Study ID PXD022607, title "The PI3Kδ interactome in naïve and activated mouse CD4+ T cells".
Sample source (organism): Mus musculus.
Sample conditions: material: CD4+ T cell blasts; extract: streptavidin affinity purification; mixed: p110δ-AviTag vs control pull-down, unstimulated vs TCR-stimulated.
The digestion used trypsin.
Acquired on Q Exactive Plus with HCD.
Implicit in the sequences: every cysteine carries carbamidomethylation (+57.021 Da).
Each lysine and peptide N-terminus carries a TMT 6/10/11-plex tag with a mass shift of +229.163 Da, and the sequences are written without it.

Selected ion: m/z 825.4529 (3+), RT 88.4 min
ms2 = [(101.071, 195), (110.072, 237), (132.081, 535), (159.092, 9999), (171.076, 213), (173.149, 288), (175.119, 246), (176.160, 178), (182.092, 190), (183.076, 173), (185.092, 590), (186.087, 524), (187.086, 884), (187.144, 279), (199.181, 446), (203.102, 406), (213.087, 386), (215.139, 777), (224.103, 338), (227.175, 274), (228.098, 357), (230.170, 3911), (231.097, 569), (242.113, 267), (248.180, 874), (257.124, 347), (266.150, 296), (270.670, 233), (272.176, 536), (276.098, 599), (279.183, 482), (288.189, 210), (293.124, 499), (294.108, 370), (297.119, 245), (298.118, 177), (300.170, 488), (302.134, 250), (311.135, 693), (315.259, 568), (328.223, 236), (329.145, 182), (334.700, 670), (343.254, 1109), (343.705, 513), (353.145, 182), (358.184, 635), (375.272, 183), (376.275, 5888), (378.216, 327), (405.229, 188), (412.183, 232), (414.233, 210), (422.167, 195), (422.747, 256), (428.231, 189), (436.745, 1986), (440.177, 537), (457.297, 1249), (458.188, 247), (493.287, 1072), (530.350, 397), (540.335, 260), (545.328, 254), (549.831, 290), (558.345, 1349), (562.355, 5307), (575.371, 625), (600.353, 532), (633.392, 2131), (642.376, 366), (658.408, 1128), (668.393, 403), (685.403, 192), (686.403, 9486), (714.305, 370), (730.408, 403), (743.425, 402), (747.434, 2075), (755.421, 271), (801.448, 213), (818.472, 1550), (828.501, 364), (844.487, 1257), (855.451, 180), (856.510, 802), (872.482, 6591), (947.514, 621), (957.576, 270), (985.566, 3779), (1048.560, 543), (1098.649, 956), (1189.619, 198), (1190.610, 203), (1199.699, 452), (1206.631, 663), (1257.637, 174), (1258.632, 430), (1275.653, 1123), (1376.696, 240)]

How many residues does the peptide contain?
Number of residues: 18.

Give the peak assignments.
imm(W) at 159.09, b_4 at 686.40, b_5 at 872.48, y_1 at 376.28, y_2 at 562.36, intact tag at 230.17, b_6 at 985.57, y_3 at 633.39, y_4 at 747.43, y_5 at 818.47, b_3 at 558.35, a_5 at 844.49, b_2 at 457.30, a_4 at 658.41, y_10 at 1275.65, b_1 at 343.25, b_7 at 1098.65, internal LT at 215.14, y_9 at 1206.63, y_6 at 947.51, internal TT-H2O at 185.09, internal TE at 231.10, a_1 at 315.26, y_7 at 1048.56, internal WL-CO at 272.18, internal AN at 186.09, internal WL at 300.17, b_8 at 1199.70, internal LL-CO at 199.18, y_10-NH3 at 1258.63, internal TT at 203.10, b_4-H2O at 668.39, y_4-NH3 at 730.41, a_3 at 530.35, internal TE-H2O at 213.09, internal TS(-h2o)G at 228.10, internal ANA at 257.12, internal LT-CO at 187.14, internal LL at 227.18, a_6 at 957.58, b_3-H2O at 540.34, y_2-NH3 at 545.33, internal TEA at 302.13, y_11 at 1376.70, internal LLT at 328.22, internal TS(-h2o) at 171.08, y_5-NH3 at 801.45, imm(Q) at 101.07, internal QWL at 428.23, internal TS(-h2o)GT at 329.15, b_5-NH3 at 855.45, y_10-H2O at 1257.64

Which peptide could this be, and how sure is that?
INTQWLLTS(-h2o)GTTEANAWK (prob. 0.85)

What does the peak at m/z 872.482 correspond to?
m/z 872.482, ion b_5, the first 5 residues (INTQW), charge 1+.